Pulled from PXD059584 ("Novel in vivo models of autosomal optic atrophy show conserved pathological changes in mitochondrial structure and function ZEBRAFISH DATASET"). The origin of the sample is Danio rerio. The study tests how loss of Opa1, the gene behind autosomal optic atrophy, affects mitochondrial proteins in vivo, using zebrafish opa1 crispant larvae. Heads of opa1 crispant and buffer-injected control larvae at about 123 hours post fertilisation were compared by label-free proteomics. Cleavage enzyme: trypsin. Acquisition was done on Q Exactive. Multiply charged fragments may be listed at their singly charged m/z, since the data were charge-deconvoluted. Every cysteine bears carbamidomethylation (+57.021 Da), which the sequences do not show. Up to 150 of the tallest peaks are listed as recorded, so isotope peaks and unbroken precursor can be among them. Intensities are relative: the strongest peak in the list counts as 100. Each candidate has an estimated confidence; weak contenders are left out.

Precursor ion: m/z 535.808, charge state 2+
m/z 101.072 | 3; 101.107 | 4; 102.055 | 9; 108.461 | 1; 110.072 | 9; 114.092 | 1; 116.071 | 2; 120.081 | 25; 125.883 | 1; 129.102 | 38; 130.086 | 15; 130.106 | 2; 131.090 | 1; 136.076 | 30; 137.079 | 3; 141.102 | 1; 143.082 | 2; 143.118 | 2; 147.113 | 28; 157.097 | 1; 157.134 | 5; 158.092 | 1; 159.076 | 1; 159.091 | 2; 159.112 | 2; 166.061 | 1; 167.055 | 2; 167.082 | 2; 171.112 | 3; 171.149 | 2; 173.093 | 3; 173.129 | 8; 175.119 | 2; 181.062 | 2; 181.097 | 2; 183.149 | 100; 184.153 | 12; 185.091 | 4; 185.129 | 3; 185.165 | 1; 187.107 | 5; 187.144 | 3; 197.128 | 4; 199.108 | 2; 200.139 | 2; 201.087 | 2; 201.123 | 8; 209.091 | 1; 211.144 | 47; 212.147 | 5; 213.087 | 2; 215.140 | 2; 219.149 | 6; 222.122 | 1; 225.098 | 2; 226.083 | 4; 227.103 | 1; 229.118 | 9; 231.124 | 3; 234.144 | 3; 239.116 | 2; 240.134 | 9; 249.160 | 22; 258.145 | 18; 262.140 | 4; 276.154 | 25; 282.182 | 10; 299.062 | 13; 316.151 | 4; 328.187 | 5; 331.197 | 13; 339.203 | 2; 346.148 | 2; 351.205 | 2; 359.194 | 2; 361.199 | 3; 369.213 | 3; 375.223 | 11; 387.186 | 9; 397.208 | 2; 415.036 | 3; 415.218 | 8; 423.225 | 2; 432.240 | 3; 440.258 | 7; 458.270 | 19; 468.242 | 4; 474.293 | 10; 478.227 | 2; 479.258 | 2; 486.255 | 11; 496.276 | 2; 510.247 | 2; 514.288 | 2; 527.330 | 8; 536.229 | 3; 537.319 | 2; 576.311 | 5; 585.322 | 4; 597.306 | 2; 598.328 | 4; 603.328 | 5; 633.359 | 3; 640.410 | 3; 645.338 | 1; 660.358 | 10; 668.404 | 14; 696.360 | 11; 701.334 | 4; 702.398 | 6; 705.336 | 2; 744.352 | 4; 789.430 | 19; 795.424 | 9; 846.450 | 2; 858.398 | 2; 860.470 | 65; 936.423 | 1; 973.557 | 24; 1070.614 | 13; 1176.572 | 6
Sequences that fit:
1. PLASVEVVEK, probability 0.99
PTMs: none; Formula: C48H83N11O16; Calculated mass: 1069.6019 Da; Matched intensity: 58%; Bonds covered: 9 of 9
Labelled peaks: a2+ 183.149; y8+ 860.470; b2+ 211.144; y1-H2O+ 129.102; y1+ 147.113; y2+ 276.154; y9+ 973.557; y7+ 789.430; y2-H2O+ 258.145; y1-NH3+ 130.086; precursor+ 1070.614; a2+ isotope 184.153; y3+ 375.223; b3+ 282.182; y4+ 474.293; Imm-E 102.055; VE internal 229.118; ASVE internal 387.186; SVEV internal 415.218; VE-CO internal 201.123; y6+ 702.398; SV internal 187.107; y5+ 603.328; b2+ isotope 212.147; VEV internal 328.187; LA-CO internal 157.134; SVE internal 316.151; y5-H2O+ 585.322; Imm-K 101.107; b4+ 369.213; LA internal 185.129; y1-H2O+ isotope 130.106; b4-H2O+ 351.205; SV-CO internal 159.112; AS internal 159.076; y1-NH3+ isotope 131.090